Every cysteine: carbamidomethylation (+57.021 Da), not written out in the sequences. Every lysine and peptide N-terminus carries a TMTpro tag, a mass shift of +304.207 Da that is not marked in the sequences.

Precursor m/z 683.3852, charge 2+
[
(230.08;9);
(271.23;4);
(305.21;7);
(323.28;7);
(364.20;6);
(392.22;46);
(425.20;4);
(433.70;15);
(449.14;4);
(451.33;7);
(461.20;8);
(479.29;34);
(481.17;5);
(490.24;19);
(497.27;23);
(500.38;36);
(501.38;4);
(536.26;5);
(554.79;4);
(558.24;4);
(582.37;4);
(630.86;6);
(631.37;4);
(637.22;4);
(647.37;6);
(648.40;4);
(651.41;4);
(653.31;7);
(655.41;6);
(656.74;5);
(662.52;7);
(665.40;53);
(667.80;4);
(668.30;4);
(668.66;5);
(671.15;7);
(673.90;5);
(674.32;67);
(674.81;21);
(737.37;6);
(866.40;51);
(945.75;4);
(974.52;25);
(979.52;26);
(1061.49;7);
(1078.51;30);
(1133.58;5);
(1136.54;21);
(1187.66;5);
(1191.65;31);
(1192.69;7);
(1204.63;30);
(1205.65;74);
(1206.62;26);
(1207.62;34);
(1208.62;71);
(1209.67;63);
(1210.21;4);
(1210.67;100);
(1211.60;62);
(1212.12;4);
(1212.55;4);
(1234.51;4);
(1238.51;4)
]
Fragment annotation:
500.38	y4
974.52	y9
392.22	b1
449.14	b2
536.26	b3
737.37	b5
866.40	b6
979.52	b7
1078.51	b8
1191.65	b9
271.23	y2-17
1061.49	b8-17
364.20	a1
674.32	precursor-18^2
501.38	y4 M+1
1192.69	b9 M+1
Interpretation: SGSSNELVLR
Confidence: 0.99
Competing matches: none
Modified residues: only the fixed ones
Monoisotopic mass: 1364.7584 Da
Backbone bonds with an ion: 8 of 9
Species: Streptomyces formicae
Residues whose order the peaks leave open: S4-N5

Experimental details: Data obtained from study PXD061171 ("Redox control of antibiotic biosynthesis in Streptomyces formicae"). Species of origin: Streptomyces formicae. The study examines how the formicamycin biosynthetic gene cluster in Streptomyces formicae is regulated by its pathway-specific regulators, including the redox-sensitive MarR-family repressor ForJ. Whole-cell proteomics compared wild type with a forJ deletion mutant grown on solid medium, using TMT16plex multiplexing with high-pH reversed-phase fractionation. Conditions of this sample: material: whole-cell biomass; medium: SFM agar; time: 5 days growth. Peptides were produced with trypsin as the protease. Data were collected with CID fragmentation on Orbitrap Eclipse. Fragment masses are of low resolution, good to about 0.5 m/z.